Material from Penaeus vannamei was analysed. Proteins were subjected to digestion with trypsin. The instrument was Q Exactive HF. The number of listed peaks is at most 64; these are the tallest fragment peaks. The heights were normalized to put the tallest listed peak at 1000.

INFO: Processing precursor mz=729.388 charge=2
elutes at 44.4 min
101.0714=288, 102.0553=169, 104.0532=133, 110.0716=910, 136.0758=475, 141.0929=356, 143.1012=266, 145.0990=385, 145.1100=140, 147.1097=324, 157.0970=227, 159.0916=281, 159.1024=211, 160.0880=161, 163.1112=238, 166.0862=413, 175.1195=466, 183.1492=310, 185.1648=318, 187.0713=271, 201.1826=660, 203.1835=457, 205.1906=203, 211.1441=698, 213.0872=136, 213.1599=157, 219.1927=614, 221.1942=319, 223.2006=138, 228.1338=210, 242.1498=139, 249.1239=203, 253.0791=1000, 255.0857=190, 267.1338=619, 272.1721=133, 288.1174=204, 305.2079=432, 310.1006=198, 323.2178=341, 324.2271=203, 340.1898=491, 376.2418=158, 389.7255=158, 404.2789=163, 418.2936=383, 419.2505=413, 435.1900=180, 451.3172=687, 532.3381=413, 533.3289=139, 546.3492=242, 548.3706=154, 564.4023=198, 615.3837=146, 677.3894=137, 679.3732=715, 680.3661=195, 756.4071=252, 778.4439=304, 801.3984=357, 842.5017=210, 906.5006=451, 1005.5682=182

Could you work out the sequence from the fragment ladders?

The precursor is at m/z 729.388, its charge is 2+, and its neutral mass is 1456.761 Da.

We read the b series from the N-terminus, starting from a proton (1.007):
b1 419.2505: +418.2432 = N with the terminal +304.21
b2 532.3381: +113.0876 = L/I
b3 679.3732: +147.0351 = M(+15.99)
b4 778.4439: +99.0707 = V
b5 906.5006: +128.0567 = Q
b6 1005.5682: +99.0676 = V
MH+ - H2O - last b ion: 434.19 = an unresolved gap

What the steps support is (+304.21)-NLM(+15.99)VQV<gap 434.19>; they leave the rest open. L = Leu or Ile.

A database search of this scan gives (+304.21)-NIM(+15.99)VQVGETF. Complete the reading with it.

- GETF: calculated 434.180, observed 434.19
The whole peptide comes to 1456.754 Da, against 1456.761 measured.

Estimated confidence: 99%
Peak annotations: 166.0862 y1, 267.1338 y2, 419.2505 b1, 532.3381 b2, 679.3732 b3, 778.4439 b4, 906.5006 b5, 1005.5682 b6, 249.1239 y2-H2O, 435.1900 y4-H2O, 842.5017 b5-CH4SO, 101.0714 immonium Q, 102.0553 immonium E, 104.0532 immonium M